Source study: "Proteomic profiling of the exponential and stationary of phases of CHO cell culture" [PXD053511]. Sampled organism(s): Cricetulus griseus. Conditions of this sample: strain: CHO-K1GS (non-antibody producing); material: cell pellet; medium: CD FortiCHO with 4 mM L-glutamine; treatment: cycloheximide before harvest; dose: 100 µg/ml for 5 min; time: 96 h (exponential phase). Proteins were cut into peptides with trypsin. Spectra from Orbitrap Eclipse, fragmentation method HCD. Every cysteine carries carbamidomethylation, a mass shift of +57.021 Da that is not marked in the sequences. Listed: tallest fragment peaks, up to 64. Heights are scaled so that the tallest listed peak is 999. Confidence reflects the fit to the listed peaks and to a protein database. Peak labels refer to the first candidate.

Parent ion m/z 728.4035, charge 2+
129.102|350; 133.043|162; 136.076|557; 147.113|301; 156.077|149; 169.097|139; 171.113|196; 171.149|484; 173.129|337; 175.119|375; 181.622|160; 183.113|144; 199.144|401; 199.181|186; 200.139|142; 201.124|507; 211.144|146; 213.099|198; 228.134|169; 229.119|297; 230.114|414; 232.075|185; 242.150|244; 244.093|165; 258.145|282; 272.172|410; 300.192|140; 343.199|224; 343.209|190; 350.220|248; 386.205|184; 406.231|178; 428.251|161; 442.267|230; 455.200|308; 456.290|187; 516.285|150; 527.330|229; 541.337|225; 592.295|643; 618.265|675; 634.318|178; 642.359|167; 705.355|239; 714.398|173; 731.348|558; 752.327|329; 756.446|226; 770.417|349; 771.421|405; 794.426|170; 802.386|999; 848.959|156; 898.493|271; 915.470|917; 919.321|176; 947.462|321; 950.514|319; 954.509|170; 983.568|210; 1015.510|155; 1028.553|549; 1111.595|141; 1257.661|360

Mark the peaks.
imm(Y) 136.08
y1 156.08
a2 171.15
b2 199.14
y2 213.10
b3 300.19
int(TQL) 343.20
b4 428.25
int(VTQL) 442.27
y4 455.20
b5 541.34
y5 618.27
y6 731.35
y7 802.39
y8 915.47
y9 1028.55
y11 1257.66

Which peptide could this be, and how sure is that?
VVTQLLALYNQGH
ID confidence: very high

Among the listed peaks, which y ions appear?
y1, y2, y4, y5, y6, y7, y8, y9 and y11.